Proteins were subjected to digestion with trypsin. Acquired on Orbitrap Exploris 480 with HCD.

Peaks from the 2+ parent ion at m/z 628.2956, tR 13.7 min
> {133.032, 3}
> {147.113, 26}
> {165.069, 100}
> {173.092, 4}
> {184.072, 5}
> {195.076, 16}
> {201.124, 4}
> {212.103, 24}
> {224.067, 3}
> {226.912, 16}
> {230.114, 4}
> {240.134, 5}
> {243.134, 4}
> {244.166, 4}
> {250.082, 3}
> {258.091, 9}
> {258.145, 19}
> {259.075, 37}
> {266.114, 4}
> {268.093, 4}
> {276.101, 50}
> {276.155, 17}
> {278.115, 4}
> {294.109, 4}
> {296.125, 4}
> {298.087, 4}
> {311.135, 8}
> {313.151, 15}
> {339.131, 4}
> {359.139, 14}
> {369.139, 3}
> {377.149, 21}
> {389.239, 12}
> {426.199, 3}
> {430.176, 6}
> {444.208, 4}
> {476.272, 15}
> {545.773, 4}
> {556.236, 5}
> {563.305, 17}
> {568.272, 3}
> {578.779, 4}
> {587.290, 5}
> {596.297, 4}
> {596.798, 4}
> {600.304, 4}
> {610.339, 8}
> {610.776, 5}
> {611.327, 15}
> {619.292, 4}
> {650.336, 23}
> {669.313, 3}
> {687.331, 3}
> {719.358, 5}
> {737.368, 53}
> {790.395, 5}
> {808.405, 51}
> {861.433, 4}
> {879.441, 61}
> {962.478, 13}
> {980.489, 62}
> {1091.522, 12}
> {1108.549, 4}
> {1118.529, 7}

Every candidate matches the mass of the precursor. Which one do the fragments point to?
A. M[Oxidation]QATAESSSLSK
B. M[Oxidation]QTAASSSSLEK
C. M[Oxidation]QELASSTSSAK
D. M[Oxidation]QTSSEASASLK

B, which is M[Oxidation]QTAASSSSLEK. b and y ions matched to peaks: 6 for A, 13 for B, 4 for C and 6 for D.

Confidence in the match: 99%
Peak annotations:
- 147.113: y_1
- 173.092: int TA
- 201.124: int SL
- 212.103: b_2-CH4SO
- 230.114: int QT
- 243.134: int LE
- 258.091: b_2-H2O
- 258.145: y_2-H2O
- 259.075: b_2-NH3
- 276.101: b_2
- 276.155: y_2
- 313.151: b_3-CH4SO
- 359.139: b_3-H2O
- 377.149: b_3
- 389.239: y_3
- 430.176: b_4-H2O
- 476.272: y_4
- 545.773: y_11-H2O²⁺
- 563.305: y_5
- 596.297: prec-CH4SO²⁺
- 596.798: prec-CH4SO²⁺ M+1
- 619.292: prec-H2O²⁺
- 650.336: y_6
- 719.358: y_7-H2O
- 737.368: y_7
- 790.395: y_8-H2O
- 808.405: y_8
- 861.433: y_9-H2O
- 879.441: y_9
- 962.478: y_10-H2O
- 980.489: y_10
- 1091.522: y_11-NH3
- 1108.549: y_11